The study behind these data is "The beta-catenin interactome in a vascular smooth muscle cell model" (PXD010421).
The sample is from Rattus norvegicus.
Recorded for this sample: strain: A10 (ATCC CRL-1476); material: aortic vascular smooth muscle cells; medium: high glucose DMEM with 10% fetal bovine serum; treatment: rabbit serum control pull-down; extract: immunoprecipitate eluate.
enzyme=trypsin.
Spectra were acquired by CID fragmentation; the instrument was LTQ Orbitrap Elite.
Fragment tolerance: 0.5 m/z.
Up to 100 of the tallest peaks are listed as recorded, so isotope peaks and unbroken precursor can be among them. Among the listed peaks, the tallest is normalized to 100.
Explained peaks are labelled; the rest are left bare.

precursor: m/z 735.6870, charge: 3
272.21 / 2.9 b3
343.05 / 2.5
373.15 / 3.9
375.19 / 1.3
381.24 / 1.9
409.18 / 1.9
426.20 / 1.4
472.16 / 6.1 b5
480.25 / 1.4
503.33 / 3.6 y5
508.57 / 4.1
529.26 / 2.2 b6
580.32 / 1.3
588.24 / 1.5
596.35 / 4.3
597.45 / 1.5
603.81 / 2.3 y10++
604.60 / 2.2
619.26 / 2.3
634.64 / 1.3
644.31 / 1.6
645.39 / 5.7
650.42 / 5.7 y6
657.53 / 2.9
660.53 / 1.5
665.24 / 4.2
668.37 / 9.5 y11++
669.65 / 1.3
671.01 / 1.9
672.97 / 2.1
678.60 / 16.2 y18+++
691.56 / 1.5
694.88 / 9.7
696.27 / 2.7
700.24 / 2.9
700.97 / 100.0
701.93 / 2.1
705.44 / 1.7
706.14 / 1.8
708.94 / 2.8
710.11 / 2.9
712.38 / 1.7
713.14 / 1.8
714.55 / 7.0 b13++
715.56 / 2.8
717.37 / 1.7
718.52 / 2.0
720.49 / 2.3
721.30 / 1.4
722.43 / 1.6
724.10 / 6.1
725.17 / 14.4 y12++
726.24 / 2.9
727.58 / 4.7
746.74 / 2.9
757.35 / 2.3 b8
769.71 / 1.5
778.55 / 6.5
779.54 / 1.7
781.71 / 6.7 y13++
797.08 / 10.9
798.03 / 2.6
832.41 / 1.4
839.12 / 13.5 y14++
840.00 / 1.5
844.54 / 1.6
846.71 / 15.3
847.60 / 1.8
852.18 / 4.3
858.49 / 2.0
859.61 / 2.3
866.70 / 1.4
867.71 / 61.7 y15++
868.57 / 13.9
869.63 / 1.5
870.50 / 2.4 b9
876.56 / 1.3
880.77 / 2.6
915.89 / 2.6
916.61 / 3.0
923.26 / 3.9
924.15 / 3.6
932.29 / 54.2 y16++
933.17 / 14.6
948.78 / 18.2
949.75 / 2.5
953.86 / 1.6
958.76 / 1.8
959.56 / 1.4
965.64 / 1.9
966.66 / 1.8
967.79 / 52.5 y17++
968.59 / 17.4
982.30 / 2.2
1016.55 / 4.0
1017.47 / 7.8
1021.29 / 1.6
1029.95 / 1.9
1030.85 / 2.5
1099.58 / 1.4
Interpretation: GDVAEGDLIEH[+57.0215]FSQFGAVEK
Certainty: good, 85%
Alternatives: none found
Calculated monoisotopic mass: 2204.0386 Da
Intensity explained: 41%
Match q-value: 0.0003
From protein: Heterogeneous nuclear ribonucleoprotein A0 (Hnrnpa0, A0ABK0LU98)
Observed mass: 2204.039 Da